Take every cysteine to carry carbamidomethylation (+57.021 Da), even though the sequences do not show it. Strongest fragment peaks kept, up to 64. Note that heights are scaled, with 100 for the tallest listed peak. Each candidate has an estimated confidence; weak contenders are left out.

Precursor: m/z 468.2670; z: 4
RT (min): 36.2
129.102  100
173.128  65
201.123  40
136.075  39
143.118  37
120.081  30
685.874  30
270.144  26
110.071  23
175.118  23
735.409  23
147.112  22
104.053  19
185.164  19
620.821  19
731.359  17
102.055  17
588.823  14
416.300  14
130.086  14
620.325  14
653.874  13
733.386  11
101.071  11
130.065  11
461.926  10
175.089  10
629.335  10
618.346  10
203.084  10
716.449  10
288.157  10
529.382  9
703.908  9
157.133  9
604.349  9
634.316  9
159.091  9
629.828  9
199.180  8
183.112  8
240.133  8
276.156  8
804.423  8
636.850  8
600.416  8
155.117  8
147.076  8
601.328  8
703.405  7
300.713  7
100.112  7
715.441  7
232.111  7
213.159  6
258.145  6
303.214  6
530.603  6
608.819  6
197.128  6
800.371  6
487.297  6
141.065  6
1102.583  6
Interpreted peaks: 147.112: y1 +K, 276.156: y2 +E, 629.335: y10^2+, 685.874: y11^2+ +I, 735.409: y12^2+ +V, 201.123: b2 +LS, 288.157: b3 +S, 129.102: y1-H2O, 130.086: y1-NH3, 258.145: y2-H2O, 620.325: y10-H2O^2+, 620.821: y10-NH3^2+, 653.874: y11-CH4SO^2+, 703.405: y12-CH4SO^2+, 183.112: b2-H2O, 270.144: b3-H2O, 173.128: a2, 101.071: Q immonium, 102.055: E immonium, 104.053: M immonium, 110.071: H immonium, 703.908: y12-CH4SO^2+ isotope
Sequences that fit:
* LSSLVIQM(+15.99)AHKEIKEK, probability 0.90
Molecular formula: C82H144N22O25S | Calculated monoisotopic mass: 1869.0394 Da | Bonds covered: 7 of 15 | Protein match: A-kinase anchor protein 4 (AKAP4, Q5JQC9) | Location: 224-239 | Measured neutral mass: 1869.039 Da | Order taken from the database: L1-S2, Q7-K14

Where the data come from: The sample comes from Homo sapiens. Experimental condition: material: ejaculated spermatozoa. The sample was digested using trypsin. Peptide fragmentation: HCD.